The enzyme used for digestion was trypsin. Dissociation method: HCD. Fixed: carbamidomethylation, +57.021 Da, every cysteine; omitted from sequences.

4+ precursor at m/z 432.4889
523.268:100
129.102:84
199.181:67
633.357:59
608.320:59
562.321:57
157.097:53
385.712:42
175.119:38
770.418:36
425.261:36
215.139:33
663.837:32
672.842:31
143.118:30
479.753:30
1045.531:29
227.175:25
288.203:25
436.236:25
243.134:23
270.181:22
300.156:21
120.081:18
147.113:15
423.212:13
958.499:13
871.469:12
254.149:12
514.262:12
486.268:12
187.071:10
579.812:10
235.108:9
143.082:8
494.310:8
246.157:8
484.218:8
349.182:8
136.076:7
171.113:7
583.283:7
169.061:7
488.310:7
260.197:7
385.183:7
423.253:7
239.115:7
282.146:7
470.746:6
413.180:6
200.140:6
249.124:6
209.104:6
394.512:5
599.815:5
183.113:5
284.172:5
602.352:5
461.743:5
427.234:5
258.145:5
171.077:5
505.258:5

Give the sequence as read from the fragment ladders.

The neutral mass calculated from the precursor m/z 432.4889 and charge 4+ is 1725.926 Da.

y series read C-terminus first; origin at water plus a proton (19.018):
y1 175.119: +156.101 = R
y2 288.203: +113.084 = L/I
y3 425.261: +137.058 = H
y4 562.321: +137.060 = H
y5 633.357: +71.036 = A
y6 770.418: +137.061 = H
y7 871.469: +101.051 = T
y8 958.499: +87.030 = S
y9 1045.531: +87.032 = S
From the last y ion to the intact peptide (MH+): 681.40 = a stretch of undetermined residues

b series, read from the N-terminus, beginning at a proton (1.007):
b 157.097: +156.090 = possibly R, or G + V
b 270.181: +113.084 = L/I

The complement of y 1045.531 lies 412.23 from b 270.181: a stretch of undetermined residues

Result: {156.090}L{412.23}SSTHAHHLR, incomplete where a mass is shown. L stands for leucine or isoleucine, which have the same mass.

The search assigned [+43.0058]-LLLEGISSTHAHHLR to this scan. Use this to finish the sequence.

- [+43.0058]-L: calculated 156.090, observed 156.090
- LEGI: calculated 412.232, observed 412.23
The whole peptide comes to 1725.927 Da, against 1725.926 measured.

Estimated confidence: 0.99
Annotated peaks:
ion	m/z
y1	175.119
y2	288.203
y3	425.261
y4	562.321
y5	633.357
y6	770.418
y6²⁺	385.712
y7	871.469
y7²⁺	436.236
y8	958.499
y8²⁺	479.753
y9	1045.531
y9²⁺	523.268
y9³⁺	349.182
y10²⁺	579.812
y11²⁺	608.320
y12²⁺	672.842
b1	157.097
b2	270.181
y7-H2O²⁺	427.234
y8-H2O²⁺	470.746
y9-H2O²⁺	514.262
y12-H2O²⁺	663.837
a1	129.102
internal GI-CO	143.118
internal EG-H2O	169.061
internal GI	171.113
internal EG	187.071
internal LL-CO	199.181
internal HA	209.104
internal LE-CO	215.139
internal LL	227.175
internal TH	239.115
internal LE	243.134
internal GIS	258.145
internal LEG-H2O	282.146
internal LEG	300.156
internal SSTH	413.180